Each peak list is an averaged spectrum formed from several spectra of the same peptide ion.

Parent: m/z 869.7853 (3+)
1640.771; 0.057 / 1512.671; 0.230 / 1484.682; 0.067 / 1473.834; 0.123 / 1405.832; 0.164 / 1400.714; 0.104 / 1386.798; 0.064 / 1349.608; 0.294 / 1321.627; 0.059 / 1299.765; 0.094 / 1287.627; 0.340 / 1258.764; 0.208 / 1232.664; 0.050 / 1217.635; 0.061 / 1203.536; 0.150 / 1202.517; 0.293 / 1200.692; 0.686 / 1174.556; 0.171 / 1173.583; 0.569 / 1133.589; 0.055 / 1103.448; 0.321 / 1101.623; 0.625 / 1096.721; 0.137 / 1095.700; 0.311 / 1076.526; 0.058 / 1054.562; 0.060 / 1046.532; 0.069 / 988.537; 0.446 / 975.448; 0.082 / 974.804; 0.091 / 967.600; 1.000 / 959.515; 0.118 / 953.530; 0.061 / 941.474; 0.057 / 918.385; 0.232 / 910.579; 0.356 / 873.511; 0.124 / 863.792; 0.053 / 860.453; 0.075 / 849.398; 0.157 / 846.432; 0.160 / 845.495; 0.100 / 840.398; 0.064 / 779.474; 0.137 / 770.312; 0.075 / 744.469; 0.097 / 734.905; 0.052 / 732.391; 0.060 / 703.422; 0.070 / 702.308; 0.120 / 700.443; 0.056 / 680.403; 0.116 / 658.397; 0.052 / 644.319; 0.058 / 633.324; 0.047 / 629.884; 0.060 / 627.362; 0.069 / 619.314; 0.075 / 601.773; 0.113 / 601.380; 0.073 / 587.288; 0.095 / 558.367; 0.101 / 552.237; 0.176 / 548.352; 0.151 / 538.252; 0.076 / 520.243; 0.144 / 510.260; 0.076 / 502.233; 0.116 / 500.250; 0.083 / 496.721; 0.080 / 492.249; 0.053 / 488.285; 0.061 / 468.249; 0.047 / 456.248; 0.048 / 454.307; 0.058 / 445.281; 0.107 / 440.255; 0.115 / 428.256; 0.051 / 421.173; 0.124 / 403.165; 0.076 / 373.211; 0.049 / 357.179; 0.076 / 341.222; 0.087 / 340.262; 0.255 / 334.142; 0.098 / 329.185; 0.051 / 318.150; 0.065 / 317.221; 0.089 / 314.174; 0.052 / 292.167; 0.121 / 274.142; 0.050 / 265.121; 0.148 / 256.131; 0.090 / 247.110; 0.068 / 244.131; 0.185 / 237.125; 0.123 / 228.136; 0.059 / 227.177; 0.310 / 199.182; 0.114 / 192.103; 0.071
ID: VREDSDTDGQVFYKGPLVVLVDR
ID confidence: 0.99
Alternative assignments: none
Theoretical neutral mass: 2606.3340 Da
Cleavages seen: 11 of 22
Source protein: Tail-specific protease (prc, P23865)
Location: 426-448
Taxon: Escherichia coli
Residues the ladder does not order: V1-D4, T7-D8, G9-Q10, P16-L17, V18-R23
Peaks accounted for: {"b4": 500.250, "y10²⁺": 548.352, "b10²⁺": 552.237, "b5": 587.288, "b11²⁺": 601.773, "y11²⁺": 629.884, "y6": 700.443, "b6": 702.308, "y12²⁺": 703.422, "b15-H2O²⁺": 840.398, "y15²⁺": 845.495, "b15²⁺": 849.398, "precursor-H2O³⁺": 863.792, "y8": 910.579, "b8": 918.385, "y17²⁺": 953.530, "y9": 967.600, "y19²⁺": 1054.562, "y10": 1095.700, "y10+i": 1096.721, "y11": 1258.764, "a12": 1321.627, "b12": 1349.608, "y12": 1405.832, "a13": 1484.682, "b13": 1512.671, "b14": 1640.771}

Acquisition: The origin of the sample is Escherichia coli. The fragments were produced by HCD.